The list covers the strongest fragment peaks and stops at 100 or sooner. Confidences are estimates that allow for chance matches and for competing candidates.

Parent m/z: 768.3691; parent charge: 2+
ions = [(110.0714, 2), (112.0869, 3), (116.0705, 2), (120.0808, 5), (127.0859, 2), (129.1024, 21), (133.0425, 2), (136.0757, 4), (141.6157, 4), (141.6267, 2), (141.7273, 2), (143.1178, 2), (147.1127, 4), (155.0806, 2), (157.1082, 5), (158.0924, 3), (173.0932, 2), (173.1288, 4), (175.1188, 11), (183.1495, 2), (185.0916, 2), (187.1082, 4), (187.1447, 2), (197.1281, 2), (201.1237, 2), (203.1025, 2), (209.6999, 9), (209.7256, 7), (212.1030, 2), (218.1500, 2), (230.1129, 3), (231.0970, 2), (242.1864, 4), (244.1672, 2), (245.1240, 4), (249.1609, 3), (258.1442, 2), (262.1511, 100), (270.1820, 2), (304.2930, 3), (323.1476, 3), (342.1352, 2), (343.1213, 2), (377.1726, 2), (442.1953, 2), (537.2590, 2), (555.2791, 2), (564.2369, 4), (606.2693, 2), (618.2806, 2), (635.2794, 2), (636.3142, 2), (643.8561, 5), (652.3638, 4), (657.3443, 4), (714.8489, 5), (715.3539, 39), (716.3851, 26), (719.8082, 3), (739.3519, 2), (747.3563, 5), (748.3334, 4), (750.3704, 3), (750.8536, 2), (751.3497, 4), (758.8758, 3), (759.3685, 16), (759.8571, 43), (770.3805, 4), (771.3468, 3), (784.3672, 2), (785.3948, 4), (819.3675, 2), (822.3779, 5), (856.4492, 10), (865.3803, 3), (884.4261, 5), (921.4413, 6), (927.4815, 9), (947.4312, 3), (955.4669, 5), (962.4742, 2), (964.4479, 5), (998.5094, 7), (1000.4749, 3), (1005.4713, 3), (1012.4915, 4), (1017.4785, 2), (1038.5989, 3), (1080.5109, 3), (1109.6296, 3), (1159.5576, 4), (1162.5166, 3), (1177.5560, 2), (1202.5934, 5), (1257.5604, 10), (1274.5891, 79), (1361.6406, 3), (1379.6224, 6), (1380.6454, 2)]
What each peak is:
* 175.1188 = y1+
* 262.1511 = y2+
* 377.1726 = y3+
* 1080.5109 = y12+
* 1379.6224 = y16+
* 771.3468 = b10+
* 884.4261 = b11+
* 955.4669 = b12+
* 1012.4915 = b13+
* 1159.5576 = b14+
* 1274.5891 = b15+
* 157.1082 = y1-H2O+
* 158.0924 = y1-NH3+
* 245.1240 = y2-NH3+
* 564.2369 = y5-NH3+
* 635.2794 = y6-NH3+
* 1005.4713 = y11-H2O+
* 1257.5604 = b15-NH3+
* 759.3685 = precursor-H2O++
* 759.8571 = precursor-NH3++
* 173.1288 = int. SL-CO
* 201.1237 = int. SL
* 258.1442 = int. GSL
* 112.0869 = immonium R-NH3
* 120.0808 = immonium F
Likeliest peptide: RGGGQGGGGSLAGFDSR
Certainty: 0.99
PTMs: none
Calculated monoisotopic mass: 1534.7237 Da
Explained intensity: 50%
Backbone bonds with an ion: 9 of 16
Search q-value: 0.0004
Source protein: SAG-related sequence SRS29C (TGRH88_077470, A0A7J6K383)
Protein positions: 329-345
Protein's organism: Toxoplasma gondii
Residues whose order the peaks leave open: G2-Q5, G6-S10

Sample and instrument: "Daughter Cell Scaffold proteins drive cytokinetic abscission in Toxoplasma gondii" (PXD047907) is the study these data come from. Species of origin: Toxoplasma gondii GT1. Tachyzoite lysates immunoprecipitated with anti-HA (Protein A beads); inputs urea/trypsin digested, IPs digested with iST kit (Trypsin/LysC); nanoLC C18 90 min gradient on Q Exactive HF, DDA top20 HCD. Recorded for this sample: material: tachyzoites. Digestion protease: trypsin.